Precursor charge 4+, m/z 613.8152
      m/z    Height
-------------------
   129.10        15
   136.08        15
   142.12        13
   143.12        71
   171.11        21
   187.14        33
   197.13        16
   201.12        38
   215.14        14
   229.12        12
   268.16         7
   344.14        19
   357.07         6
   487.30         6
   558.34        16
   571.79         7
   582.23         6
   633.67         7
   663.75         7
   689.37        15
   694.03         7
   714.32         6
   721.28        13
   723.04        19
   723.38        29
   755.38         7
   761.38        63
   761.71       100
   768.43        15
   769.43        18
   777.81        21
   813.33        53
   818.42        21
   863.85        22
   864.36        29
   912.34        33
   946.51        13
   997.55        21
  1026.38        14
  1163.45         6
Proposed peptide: GLDSYEEKEDKVIKEMAAQIR [very likely, 90%]
Theoretical neutral mass: 2451.2315 Da | Precursor error: +0.1 ppm | Matched intensity: 46% | Measured neutral mass: 2451.232 Da
Assignments: y4 at 487.30, y5 at 558.34, y6 at 689.37, y7 at 818.42, y8 at 946.51, y17+++ at 694.03, y18+++ at 723.04, y19+++ at 761.38, b2 at 171.11, a2 at 143.12, Y immonium at 136.08, y18+++ iso1 at 723.38, y19+++ iso1 at 761.71

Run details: Sample organism: Homo sapiens. The proteins were cleaved with trypsin. Fragment ions were generated by HCD.